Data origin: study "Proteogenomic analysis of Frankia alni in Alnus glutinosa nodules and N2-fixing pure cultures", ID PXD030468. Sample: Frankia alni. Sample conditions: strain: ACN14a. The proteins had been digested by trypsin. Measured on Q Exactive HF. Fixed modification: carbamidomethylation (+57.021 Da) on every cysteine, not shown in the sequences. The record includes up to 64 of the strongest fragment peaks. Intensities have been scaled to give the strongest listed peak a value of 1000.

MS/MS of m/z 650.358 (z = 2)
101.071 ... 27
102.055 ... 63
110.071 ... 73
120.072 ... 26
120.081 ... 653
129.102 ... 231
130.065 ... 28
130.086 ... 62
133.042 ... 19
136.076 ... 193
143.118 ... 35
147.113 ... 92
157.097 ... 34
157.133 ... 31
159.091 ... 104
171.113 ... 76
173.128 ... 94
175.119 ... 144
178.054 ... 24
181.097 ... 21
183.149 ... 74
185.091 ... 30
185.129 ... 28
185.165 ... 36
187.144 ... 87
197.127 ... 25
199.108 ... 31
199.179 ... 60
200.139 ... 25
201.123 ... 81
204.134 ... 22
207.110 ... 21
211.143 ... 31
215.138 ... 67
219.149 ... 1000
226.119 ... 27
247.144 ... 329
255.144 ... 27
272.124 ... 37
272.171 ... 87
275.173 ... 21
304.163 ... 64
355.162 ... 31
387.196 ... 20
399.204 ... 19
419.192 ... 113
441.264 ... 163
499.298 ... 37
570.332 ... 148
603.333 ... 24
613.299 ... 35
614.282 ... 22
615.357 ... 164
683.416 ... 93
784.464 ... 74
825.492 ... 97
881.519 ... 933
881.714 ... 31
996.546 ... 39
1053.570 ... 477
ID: FVGDPTLANLPR 0.99
Mods: none
Calculated monoisotopic mass: 1298.6983 Da
Intensity explained: 76%
Bonds covered: 9 of 11
From protein: assimilatory sulfite reductase (ferredoxin) (FRAAL1017, Q0RRY3)
Protein's organism: Frankia alni
Measured neutral mass: 1298.701 Da
Fragment matches:
101.071 ... 27 none
102.055 ... 63 none
110.071 ... 73 none
120.072 ... 26 none
120.081 ... 653 imm F
129.102 ... 231 int VG-CO
130.065 ... 28 none
130.086 ... 62 none
133.042 ... 19 none
136.076 ... 193 none
143.118 ... 35 none
147.113 ... 92 none
157.097 ... 34 int VG
157.133 ... 31 int LA-CO
159.091 ... 104 none
171.113 ... 76 int PT-CO
173.128 ... 94 none
175.119 ... 144 y1
178.054 ... 24 none
181.097 ... 21 int PT-H2O
183.149 ... 74 int LP-CO
185.091 ... 30 none
185.129 ... 28 int LA
185.165 ... 36 none
187.144 ... 87 int TL-CO
197.127 ... 25 int TL-H2O
199.108 ... 31 int PT
199.179 ... 60 none
200.139 ... 25 none
201.123 ... 81 none
204.134 ... 22 none
207.110 ... 21 none
211.143 ... 31 int LP
215.138 ... 67 int TL
219.149 ... 1000 a2
226.119 ... 27 none
247.144 ... 329 b2
255.144 ... 27 y2-NH3
272.124 ... 37 int VGD
272.171 ... 87 y2
275.173 ... 21 none
304.163 ... 64 b3
355.162 ... 31 none
387.196 ... 20 none
399.204 ... 19 none
419.192 ... 113 b4
441.264 ... 163 y8^2
499.298 ... 37 y4
570.332 ... 148 y5
603.333 ... 24 none
613.299 ... 35 none
614.282 ... 22 none
615.357 ... 164 none
683.416 ... 93 y6
784.464 ... 74 y7
825.492 ... 97 none
881.519 ... 933 y8
881.714 ... 31 none
996.546 ... 39 y9
1053.570 ... 477 y10